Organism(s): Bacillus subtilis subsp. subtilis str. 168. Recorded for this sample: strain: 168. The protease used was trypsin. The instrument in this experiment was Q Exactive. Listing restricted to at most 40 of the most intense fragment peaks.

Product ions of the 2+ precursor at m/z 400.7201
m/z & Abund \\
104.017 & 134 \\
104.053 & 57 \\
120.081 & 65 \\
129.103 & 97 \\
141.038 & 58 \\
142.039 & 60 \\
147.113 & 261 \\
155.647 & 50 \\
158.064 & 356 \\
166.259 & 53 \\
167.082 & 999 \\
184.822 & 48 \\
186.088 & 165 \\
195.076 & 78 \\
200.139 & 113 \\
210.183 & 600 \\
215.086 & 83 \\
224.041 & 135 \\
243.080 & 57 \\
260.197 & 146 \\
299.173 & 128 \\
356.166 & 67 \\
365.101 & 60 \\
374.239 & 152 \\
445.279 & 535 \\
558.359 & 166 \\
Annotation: {"y1 +K": 147.113, "y2 +I": 260.197, "y3 +N": 374.239, "y4 +A": 445.279, "y5 +L": 558.359, "b2 +[-17.0265]-QM": 243.080, "b3 +L": 356.166, "y1-H2O": 129.103, "a2": 215.086, "int LAN": 299.173, "imm. M": 104.053}
Potential peptides:
  [-17.0265]-QMLANIK, confident
Mods: cyclisation to pyroglutamate on the N-terminus
Calculated mass: 799.4262 Da
Precursor error: -0.7 ppm
Explained intensity: 37%
Backbone bonds with an ion: 5 of 6
Protein match: Large ribosomal subunit protein bL35 (rpmI, P55874)
Position in protein: 60-66
Taxon: Bacillus subtilis
Residues whose order the peaks leave open: Q1-M2